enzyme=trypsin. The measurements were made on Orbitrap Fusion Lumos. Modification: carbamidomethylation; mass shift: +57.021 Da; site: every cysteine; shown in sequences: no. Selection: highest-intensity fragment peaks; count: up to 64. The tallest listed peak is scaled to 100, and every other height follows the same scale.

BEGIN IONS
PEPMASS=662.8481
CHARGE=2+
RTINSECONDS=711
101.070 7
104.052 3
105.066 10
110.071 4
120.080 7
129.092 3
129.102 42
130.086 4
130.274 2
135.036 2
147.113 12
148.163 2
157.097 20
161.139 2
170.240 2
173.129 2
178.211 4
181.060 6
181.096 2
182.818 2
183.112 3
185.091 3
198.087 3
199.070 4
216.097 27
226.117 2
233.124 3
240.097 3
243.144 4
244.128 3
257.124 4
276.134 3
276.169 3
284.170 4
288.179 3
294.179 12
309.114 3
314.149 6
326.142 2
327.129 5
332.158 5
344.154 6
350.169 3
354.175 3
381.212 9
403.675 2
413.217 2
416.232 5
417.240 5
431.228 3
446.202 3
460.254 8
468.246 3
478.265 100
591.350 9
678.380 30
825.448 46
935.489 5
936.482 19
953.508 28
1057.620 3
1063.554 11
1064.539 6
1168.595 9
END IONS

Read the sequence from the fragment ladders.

The precursor ion at m/z 662.8481 carries charge 2+, so its neutral mass is 1323.682 Da.

The y-ion series, read from the C-terminus, with a start of 19.018 (water plus a proton):
y1 147.113: +128.095 = K
y2 294.179: +147.066 = F
y3 381.212: +87.033 = S
y4 478.265: +97.053 = P
y5 591.350: +113.085 = L/I
y6 678.380: +87.030 = S
y7 825.448: +147.068 = F
y8 953.508: +128.060 = Q
y10 1168.595: +215.087 = a gap that may be N + T, or Q + S (this step gives no order)
Taking the last y ion from MH+ leaves 156.09 = a gap that may be R, or G + V (this step gives no order)

From the N-terminus, the b series, with one proton (1.007) as its origin:
b ion 157.097: +156.090 = a gap that may be R, or G + V (this step gives no order)
b ion 244.128: +87.031 = S

Given the precursor mass, the b ion at 244.128 and the y ion at 953.508 break bonds that are 128.06 apart: Q

Reading, N- to C-terminus: (156.090 Da)SQQFSLPSFK (unresolved stretches are given as masses). Any L could be I.

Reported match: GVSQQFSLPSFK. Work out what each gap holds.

GV weighs 156.090, for the gap of 156.090.
Calculated mass 1323.682 Da; observed 1323.682 Da.

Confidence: secure, 99%
Fragment ions: {"immonium Q": 101.070, "immonium F": 120.080, "a2": 129.102, "y1-NH3": 130.086, "y1": 147.113, "b2": 157.097, "PS internal": 185.091, "SQ-H2O internal": 198.087, "SQ internal": 216.097, "b3-H2O": 226.117, "b3": 244.128, "QQ internal": 257.124, "QF internal": 276.134, "y2-H2O": 276.169, "y2": 294.179, "PSF-H2O internal": 314.149, "SQQ-H2O internal": 326.142, "PSF internal": 332.158, "SQQ internal": 344.154, "b4-H2O": 354.175, "y3": 381.212, "y4-H2O": 460.254, "y4": 478.265, "y5": 591.350, "y6": 678.380, "y7": 825.448, "y8-H2O": 935.489, "y8-NH3": 936.482, "y8": 953.508, "y9-H2O": 1063.554, "y9-NH3": 1064.539, "y10": 1168.595}